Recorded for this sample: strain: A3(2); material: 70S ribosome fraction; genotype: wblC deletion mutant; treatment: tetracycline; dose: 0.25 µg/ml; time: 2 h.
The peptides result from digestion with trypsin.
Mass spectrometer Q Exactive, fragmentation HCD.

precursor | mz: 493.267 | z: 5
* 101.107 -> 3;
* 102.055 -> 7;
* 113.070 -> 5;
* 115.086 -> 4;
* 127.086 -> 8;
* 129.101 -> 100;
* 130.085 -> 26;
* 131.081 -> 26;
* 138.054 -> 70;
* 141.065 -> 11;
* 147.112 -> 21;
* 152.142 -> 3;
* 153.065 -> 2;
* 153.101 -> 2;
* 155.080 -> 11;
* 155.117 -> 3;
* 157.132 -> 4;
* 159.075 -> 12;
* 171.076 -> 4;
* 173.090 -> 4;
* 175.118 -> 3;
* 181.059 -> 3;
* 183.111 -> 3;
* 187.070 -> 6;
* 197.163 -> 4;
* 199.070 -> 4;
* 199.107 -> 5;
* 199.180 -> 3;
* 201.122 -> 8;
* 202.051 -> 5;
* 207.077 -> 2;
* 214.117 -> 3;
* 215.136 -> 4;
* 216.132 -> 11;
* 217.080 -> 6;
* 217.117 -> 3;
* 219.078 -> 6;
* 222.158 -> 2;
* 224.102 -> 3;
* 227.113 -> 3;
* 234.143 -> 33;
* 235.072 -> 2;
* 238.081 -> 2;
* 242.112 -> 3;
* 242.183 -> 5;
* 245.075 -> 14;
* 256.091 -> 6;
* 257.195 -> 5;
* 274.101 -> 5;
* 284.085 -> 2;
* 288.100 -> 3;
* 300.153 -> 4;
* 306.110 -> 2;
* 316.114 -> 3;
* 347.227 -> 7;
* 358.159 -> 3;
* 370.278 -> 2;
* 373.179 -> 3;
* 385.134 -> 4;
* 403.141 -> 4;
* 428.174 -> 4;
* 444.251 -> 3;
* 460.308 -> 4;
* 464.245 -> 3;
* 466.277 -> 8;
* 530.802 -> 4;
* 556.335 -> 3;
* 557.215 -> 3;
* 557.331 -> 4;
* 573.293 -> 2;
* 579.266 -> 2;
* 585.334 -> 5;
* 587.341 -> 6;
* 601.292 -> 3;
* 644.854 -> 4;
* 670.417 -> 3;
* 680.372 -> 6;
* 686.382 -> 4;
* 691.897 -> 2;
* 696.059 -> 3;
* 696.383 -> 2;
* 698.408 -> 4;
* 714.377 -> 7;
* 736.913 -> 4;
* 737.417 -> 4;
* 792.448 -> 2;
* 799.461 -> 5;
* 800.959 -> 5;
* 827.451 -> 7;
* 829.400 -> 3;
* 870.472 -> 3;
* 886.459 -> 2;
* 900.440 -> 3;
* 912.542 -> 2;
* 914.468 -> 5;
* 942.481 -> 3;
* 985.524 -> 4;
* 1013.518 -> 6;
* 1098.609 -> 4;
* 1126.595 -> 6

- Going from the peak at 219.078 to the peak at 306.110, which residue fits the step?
  Here the gap is 87.032, a match for serine (S) with its residue mass of 87.032.

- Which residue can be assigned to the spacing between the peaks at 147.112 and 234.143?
  Gap 87.031: serine (S), residue mass 87.032.

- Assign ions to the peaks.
  y1 +K (147.11) | y2 +S (234.14) | y3 +L (347.23) | y4 +L (460.31) | y8(2+) (466.28) | y9(2+) +E (530.80) | y10(2+) +L (587.34) | y11(2+) +D (644.85) | y12(2+) +A (680.37) | y13(2+) +L (736.91) | y14(2+) +K (800.96) | y18(3+) (696.06) | b2 +AM(+15.99) (219.08) | b3 +S (306.11) | y1-H2O (129.10) | y1-NH3 (130.09) | y2-H2O (216.13) | y2-NH3 (217.12) | y14-NH3(2+) (792.45) | y16-H2O(2+) (912.54) | b2-CH4SO (155.08) | b3-CH4SO (242.11) | b3-H2O (288.10) | b5-CH4SO (428.17) | b6-CH4SO (557.22) | SAD-H2O internal (256.09) | SAD internal (274.10) | LAD internal (300.15) | ADE internal (316.11) | DEI internal (358.16) | IKK internal (370.28) | ESR internal (373.18) | SADE internal (403.14) | K immonium (101.11) | E immonium (102.06) | y13(2+) isotope (737.42)

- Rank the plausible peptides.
  AM(+15.99)SADEIKKLADLESREVLLSK
Confidence: almost certain

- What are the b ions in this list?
  b2 and b3.

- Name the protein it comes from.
  Large ribosomal subunit protein uL10 (rplJ, P41103), residues 114 to 135.